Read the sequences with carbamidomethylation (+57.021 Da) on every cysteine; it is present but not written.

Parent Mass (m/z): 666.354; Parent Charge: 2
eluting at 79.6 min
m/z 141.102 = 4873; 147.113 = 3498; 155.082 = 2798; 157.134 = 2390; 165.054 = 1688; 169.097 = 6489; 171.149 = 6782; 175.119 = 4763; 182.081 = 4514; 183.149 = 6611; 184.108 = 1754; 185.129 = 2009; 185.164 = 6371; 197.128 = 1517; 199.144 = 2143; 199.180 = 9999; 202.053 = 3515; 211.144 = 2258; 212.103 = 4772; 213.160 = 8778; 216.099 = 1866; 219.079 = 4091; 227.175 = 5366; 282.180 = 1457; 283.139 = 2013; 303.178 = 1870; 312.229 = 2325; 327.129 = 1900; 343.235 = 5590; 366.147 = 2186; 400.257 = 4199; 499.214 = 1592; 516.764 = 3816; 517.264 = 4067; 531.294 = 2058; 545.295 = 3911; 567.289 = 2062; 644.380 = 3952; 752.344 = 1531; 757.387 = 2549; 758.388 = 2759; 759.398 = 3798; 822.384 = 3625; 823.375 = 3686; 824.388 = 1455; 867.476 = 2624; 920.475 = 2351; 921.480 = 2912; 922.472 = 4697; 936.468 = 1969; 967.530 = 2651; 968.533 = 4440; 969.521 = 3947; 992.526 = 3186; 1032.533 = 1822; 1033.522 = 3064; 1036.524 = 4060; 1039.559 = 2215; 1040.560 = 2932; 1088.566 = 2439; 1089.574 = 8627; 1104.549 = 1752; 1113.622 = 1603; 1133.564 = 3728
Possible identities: {"VVPNYDLMGPVK": 0.99}
Molecular formula: C61H98N14O17S | Matched intensity: 21% | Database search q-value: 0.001 | From protein: Enoyl-[acyl-carrier-protein] reductase [NADH] (fabI, Q1LQX5) | Protein positions: 156-167 | Precursor neutral mass: 1330.693 Da
Peak assignments: y1 at 147.113, y3 at 343.235, y4 at 400.257, y5 at 531.294, y6 at 644.380, y7 at 759.398, y8 at 922.472, y9 at 1036.524, y10 at 1133.564, y10²⁺ at 567.289, b2 at 199.144, a2 at 171.149

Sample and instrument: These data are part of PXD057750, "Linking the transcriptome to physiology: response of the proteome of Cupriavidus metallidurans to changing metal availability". The specimen is from Cupriavidus metallidurans CH34. Recorded for this sample: medium: Tris-buffered mineral salt medium with sodium gluconate. The peptides result from digestion with trypsin. The instrument in this experiment was Orbitrap Exploris 480; ions were fragmented by HCD.